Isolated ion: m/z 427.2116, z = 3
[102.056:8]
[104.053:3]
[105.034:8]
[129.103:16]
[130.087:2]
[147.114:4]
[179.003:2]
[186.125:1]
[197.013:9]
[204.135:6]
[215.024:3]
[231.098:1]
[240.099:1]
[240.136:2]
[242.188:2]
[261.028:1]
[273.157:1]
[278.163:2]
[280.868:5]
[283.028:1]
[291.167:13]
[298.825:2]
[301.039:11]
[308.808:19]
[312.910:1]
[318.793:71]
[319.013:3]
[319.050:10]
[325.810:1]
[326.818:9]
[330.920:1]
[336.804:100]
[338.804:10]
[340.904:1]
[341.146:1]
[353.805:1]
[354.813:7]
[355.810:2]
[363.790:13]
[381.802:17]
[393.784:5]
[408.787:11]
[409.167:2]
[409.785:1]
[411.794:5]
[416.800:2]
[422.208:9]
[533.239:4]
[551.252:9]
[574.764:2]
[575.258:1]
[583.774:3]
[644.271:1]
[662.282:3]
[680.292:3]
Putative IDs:
- LKEQTEEMSGK (confident)
Theoretical neutral mass: 1278.6126 Da; Intensity explained: 21%; Cleavages seen: 8 of 10; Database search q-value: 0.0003; Protein match: ATP-dependent DEAD/H RNA helicase (Tc00.1047053508153.1050, Q4E5Z1); Residues: 1202-1212; Measured neutral mass: 1278.613 Da
Annotation: {"147.114": "y1+ +K", "204.135": "y2+ +G", "291.167": "y3+ +S", "422.208": "y4+ +M", "551.252": "y5+ +E", "680.292": "y6+ +E", "583.774": "y10++", "242.188": "b2+ +LK", "129.103": "y1-H2O+", "130.087": "y1-NH3+", "186.125": "y2-H2O+", "273.157": "y3-H2O+", "533.239": "y5-H2O+", "662.282": "y6-H2O+", "574.764": "y10-H2O++", "575.258": "y10-NH3++", "102.056": "imm. E", "104.053": "imm. M"}

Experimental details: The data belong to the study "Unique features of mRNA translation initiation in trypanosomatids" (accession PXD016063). Species listed for the study: Leishmania tarentolae and Trypanosoma cruzi strain CL Brener. The study determines the cryo-EM structure of the 43S pre-initiation complex from Trypanosoma cruzi and compares features with mammals. Mass spectrometry identified the protein composition of purified initiation complexes, including a kinetoplastid-specific DDX60-like helicase. The protease here was trypsin. Instrument | Q Exactive.